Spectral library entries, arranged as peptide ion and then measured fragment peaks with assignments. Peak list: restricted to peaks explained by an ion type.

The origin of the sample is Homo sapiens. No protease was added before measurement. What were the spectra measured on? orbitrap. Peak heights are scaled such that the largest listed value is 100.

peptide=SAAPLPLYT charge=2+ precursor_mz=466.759
70.066	32	immonium P
74.061	10	immonium T
86.097	42	immonium L/I
102.056	9	y1-H2O
120.066	33	y1
131.082	18	a2
136.076	100	immonium Y
159.077	37	b2
169.098	2	int AP
183.149	20	int PL-CO
211.144	34	int PL
230.115	8	b3
265.119	7	y2-H2O
282.182	2	int APL
283.129	17	y2
308.198	6	int PLP
309.158	3	b4-H2O
327.165	7	b4
374.208	14	int PLY
412.256	5	a5
421.282	10	int PLPL
440.250	14	b5
475.256	6	y4-H2O
493.262	8	y4
537.301	5	b6
584.346	1	int PLPLY
650.389	4	b7
Confidence: 0.99

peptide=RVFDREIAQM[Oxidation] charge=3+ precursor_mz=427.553
101.072	17	immonium Q
102.055	16	immonium E
112.088	4	immonium R-NH3
120.081	10	immonium F
166.053	85	y1
200.104	4	int AQ
256.177	4	b2
276.101	7	y2-H2O
277.085	19	y2-NH3
393.701	3	b6-NH3++
470.273	5	int REIA
518.272	27	b4
657.345	3	b5-NH3
674.374	16	b5
775.421	30	a6
786.391	14	b6-NH3
803.416	81	b6
888.507	41	a7
899.477	7	b7-NH3
916.497	100	b7
970.520	8	b8-NH3
1087.603	79	a9
1098.565	20	b9-NH3
1115.596	97	b9
1280.639	56	parent
Confidence: 0.99

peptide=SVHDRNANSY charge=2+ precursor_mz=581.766
87.056	13	immonium N
110.072	77	immonium H
136.076	34	immonium Y
159.113	100	a2
182.082	38	y1
187.109	12	b2
202.082	4	int NS
253.092	5	int HD
269.113	31	y2
306.156	20	b3-H2O
324.167	17	b3
390.694	4	b7++
456.234	4	int RNAN
491.238	4	b9++
573.257	12	parent-NH3++
595.298	4	b5
709.333	12	b6
724.334	14	y6
780.378	11	b7
822.338	12	y7-NH3
839.367	60	y7
894.417	33	b8
959.401	41	y8-NH3
964.438	4	b9-NH3
976.425	77	y8
Confidence: 0.99